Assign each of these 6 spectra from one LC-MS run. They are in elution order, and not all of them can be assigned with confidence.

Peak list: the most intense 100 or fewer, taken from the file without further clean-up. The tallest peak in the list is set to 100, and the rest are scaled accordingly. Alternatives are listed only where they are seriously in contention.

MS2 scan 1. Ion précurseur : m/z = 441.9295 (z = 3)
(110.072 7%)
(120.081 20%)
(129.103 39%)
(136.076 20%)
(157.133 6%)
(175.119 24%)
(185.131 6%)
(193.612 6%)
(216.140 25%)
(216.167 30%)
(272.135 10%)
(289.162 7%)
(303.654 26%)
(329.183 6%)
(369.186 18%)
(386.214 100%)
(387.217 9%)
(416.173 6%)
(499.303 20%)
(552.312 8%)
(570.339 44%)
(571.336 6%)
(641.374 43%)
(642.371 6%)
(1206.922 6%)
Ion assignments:
570.34,y11^2+
175.12,y1
185.13,b2
157.13,a2
Proposed peptide: AIKLAGGNPDVLR
How sure: tentative, 60%
Alternative assignments: another sequence or form (tentative, 40%)
Neutral mass: 1322.767 Da

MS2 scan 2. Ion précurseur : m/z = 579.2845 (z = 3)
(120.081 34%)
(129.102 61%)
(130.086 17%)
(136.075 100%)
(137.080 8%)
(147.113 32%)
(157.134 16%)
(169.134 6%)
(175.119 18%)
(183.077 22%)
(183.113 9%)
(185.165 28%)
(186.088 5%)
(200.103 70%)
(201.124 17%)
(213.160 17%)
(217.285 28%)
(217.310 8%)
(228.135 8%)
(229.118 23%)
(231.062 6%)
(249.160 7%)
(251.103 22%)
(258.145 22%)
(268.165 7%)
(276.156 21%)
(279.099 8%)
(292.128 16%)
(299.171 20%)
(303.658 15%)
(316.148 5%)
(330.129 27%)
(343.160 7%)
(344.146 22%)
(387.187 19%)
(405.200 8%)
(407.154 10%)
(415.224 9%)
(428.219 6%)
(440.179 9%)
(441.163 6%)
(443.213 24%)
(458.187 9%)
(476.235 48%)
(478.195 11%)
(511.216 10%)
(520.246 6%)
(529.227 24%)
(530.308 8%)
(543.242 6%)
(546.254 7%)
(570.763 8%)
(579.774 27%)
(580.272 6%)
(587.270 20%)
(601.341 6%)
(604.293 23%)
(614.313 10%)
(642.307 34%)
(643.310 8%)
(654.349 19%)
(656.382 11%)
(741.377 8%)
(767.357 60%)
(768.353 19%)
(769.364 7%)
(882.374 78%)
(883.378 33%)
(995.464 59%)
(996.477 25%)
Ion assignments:
136.08,imm Y
200.10,b2
129.10,y1-18
767.36,y6
995.46,y8
476.24,y4
642.31,b6
147.11,y1
185.17,int. IV-28
330.13,int. VDD
996.48,y8 iso1
443.21,int. VDDI
529.23,b5
229.12,int. DI
604.29,y5
251.10,int. DY-28
258.15,y2-18
344.15,int. DDI
183.08,b2-17
276.16,y2
587.27,y5-17
299.17,b3
387.19,y3-18
768.35,y6 iso1
201.12,int. DI-28
130.09,y1-17
213.16,int. IV
292.13,int. YQ
478.20,int. DYQA
614.31,a6
511.22,b5-18
407.15,int. DYQ
458.19,int. QVDD
137.08,imm Y iso1
279.10,int. DY
643.31,b6 iso1
405.20,y3
228.14,int. QV
741.38,b7
343.16,int. QVD
231.06,int. DD
Proposed peptide: AQVDDIVIDYQAEEK
How sure: confident, 99%
PTMs: none | Intensity explained: 71% | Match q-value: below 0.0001 | Neutral mass: 1734.832 Da | Stretches of unproven order: A1-Q2, I8-D9

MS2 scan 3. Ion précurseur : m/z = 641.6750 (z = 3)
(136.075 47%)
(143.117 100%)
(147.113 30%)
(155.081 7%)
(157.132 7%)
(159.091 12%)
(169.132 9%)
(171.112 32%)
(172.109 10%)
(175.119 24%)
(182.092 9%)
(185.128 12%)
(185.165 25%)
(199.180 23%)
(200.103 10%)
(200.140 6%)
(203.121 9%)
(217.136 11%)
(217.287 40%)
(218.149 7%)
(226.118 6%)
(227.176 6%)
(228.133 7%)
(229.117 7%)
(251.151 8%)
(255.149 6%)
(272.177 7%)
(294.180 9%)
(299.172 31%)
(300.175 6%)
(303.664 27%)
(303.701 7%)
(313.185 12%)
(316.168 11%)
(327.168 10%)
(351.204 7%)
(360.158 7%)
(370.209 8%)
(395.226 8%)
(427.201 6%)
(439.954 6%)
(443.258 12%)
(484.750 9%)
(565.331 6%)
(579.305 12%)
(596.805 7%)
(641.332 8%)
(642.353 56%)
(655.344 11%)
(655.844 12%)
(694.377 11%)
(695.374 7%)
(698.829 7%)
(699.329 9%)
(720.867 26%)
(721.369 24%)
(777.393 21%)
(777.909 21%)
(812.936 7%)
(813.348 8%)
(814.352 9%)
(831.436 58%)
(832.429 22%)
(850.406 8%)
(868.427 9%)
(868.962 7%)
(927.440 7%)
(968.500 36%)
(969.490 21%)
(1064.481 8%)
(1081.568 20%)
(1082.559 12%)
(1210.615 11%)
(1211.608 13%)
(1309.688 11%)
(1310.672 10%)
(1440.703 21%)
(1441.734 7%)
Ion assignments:
143.12,a2
831.44,y7
968.50,y8
171.11,b2
299.17,b3
147.11,y1
720.87,y12^2+
721.37,y12^2+ iso1
777.39,y13^2+
1440.70,y12
1081.57,y9
1211.61,b11-18
185.13,int. AI
313.19,int. QAI
655.84,y11^2+ iso1
1210.62,y10
1309.69,y11
655.34,y11^2+
694.38,y6
316.17,int. AIM
200.10,int. QA
172.11,int. QA-28
294.18,y2
484.75,y8^2+
868.43,y15-17^2+
370.21,b4
395.23,y3
251.15,int. LH
360.16,int. MVE
229.12,int. VE
812.94,y14^2+
157.13,int. AI-28
596.81,y10-18^2+
228.13,int. VQ
300.18,b3 iso1
565.33,y5
200.14,int. VQ-28
Proposed peptide: AVQAIMVELHHEGLTFK
How sure: confident, 99%
PTMs: none | Intensity explained: 53% | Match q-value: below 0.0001 | Neutral mass: 1922.003 Da | Stretches of unproven order: A1-V2, G13-L14

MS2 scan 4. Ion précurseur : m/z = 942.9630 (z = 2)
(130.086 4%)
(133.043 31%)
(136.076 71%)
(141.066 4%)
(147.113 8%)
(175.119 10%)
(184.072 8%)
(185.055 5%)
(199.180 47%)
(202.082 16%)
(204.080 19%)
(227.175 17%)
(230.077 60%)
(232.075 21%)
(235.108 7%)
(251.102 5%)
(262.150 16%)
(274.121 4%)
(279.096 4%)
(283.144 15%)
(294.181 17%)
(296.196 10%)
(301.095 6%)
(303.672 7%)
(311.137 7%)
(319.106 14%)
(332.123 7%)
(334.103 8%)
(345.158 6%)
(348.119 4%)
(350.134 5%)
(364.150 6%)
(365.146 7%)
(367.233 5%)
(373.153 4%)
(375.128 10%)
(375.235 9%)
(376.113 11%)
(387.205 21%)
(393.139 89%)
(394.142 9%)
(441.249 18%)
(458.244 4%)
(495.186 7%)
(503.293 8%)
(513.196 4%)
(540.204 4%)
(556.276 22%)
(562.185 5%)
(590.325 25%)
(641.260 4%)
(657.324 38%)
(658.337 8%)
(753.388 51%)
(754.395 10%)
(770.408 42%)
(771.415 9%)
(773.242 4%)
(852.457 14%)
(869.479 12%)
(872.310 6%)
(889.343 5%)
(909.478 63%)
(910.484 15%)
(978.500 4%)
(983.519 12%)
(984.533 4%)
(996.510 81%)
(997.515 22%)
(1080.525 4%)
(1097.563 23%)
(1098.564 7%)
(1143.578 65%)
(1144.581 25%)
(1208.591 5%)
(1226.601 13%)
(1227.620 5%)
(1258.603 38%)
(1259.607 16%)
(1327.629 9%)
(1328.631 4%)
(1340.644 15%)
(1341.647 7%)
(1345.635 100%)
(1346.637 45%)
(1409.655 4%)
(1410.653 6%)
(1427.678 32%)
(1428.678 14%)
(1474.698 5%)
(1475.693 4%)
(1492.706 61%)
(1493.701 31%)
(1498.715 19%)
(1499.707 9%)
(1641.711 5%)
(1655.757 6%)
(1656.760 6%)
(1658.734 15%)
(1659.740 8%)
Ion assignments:
753.39,y6-17
199.18,a2
770.41,y6
657.32,y5
1427.68,y12
133.04,imm C(cam)
1097.56,y9
556.28,y4
387.21,b3
1498.72,y13
441.25,y3
227.18,b2
294.18,y2
1658.73,y14
1340.64,y11
1428.68,y12 iso1
319.11,int. C(+57.02)AS
1226.60,y10
869.48,y7
983.52,y8
754.40,y6-17 iso1
771.42,y6 iso1
1499.71,y13 iso1
147.11,y1
1659.74,y14 iso1
1098.56,y9 iso1
1341.65,y11 iso1
1410.65,y12-17
364.15,int. TDF
301.10,int. C(+57.02)AS-18
345.16,int. IC(+57.02)A
1641.71,y14-17
1208.59,y10-18
1080.53,y9-17
458.24,b4
130.09,y1-17
1409.66,y12-18
Proposed peptide: LIC(+57.02)ASNENNVLTDFFK
How sure: confident, 99%
PTMs: carbamidomethylation on C3 | Intensity explained: 33% | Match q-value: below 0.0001 | Neutral mass: 1883.911 Da | Stretches of unproven order: none

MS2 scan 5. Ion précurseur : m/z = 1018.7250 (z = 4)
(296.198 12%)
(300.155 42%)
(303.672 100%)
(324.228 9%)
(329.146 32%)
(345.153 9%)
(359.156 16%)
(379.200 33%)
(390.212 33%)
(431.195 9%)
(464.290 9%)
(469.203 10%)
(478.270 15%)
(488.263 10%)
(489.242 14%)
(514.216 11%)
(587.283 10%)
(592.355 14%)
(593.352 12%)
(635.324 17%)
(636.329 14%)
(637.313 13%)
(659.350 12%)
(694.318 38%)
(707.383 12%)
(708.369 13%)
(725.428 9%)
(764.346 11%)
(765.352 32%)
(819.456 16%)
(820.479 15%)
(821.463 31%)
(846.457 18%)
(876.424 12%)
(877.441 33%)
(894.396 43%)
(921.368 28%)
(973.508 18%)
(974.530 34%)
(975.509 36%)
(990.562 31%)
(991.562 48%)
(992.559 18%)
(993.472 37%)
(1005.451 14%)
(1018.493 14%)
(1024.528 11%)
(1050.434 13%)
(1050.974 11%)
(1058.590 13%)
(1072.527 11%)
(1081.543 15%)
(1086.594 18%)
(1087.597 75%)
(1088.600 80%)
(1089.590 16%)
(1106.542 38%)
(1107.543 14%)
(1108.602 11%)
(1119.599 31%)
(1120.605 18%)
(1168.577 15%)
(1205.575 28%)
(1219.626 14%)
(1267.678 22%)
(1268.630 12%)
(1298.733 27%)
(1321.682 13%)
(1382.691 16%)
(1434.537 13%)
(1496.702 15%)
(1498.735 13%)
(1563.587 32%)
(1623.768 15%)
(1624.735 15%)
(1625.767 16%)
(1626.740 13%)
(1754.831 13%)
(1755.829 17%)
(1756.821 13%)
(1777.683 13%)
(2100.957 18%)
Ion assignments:
993.47,y37^4+
877.44,y8
1205.58,y34^3+
1081.54,y10
1624.74,b31-18^2+
1168.58,y11
489.24,y4
659.35,y6
1024.53,y9
587.28,b5
345.15,b3
Proposed peptide: TGWIEILGAGM(+15.99)VHPSVLEMSGVDSEEYSGFAFGLGQER
How sure: doubtful, 35%
Alternative assignments: TGWIEILGAGMVHPSVLEM(+15.99)SGVDSEEYSGFAFGLGQER (doubtful, 25%); another sequence or form (tentative, 40%)
Too few site-determining ions to place the modification firmly.
Neutral mass: 4070.871 Da

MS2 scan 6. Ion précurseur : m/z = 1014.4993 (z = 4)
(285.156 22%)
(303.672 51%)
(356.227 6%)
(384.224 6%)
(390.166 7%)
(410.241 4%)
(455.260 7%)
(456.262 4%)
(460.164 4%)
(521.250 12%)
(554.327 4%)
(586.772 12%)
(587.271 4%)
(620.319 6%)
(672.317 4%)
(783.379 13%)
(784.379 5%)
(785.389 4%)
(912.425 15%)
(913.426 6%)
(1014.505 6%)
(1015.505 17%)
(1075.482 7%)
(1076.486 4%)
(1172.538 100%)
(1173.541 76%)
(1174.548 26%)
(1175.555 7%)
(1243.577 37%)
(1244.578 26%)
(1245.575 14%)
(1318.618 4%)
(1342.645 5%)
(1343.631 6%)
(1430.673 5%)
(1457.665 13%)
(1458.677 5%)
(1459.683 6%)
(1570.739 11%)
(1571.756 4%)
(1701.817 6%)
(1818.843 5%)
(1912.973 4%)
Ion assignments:
1172.54,y9
1173.54,y9 iso1
1243.58,y10
1174.55,y9 iso2
1244.58,y10 iso1
285.16,b3
912.43,y7
1245.58,y10 iso2
783.38,y6
1457.67,y12
521.25,y4
586.77,y9^2+
1570.74,y13
1175.56,y9 iso3
455.26,b5
1075.48,y8
390.17,int. PYE
620.32,y5
356.23,a4
384.22,b4
913.43,y7 iso1
1459.68,b13
1458.68,y12 iso1
784.38,y6 iso1
1342.65,y11
1912.97,b17
587.27,y9^2+ iso1
785.39,y6 iso2
554.33,b6
1076.49,y8 iso1
456.26,b5 iso1
Proposed peptide: GLNVAVDFDEERNQILVDATGDILDVAPYEYVSQMR
How sure: fairly confident, 90%
PTMs: none | Intensity explained: 80% | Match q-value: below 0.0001 | Neutral mass: 4053.968 Da | Stretches of unproven order: G1-N3, D7-N13, Q14-V17, D18-I23, S33-R36

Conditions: Sample organism: Streptococcus mutans serotype C. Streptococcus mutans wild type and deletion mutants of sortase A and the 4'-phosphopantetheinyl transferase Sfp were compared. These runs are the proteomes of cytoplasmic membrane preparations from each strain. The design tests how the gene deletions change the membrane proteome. Experimental condition: material: cytoplasmic membrane; medium: Terleckyj defined medium; genotype: wild type. Protease for the digest: trypsin. Instrument: Q Exactive HF.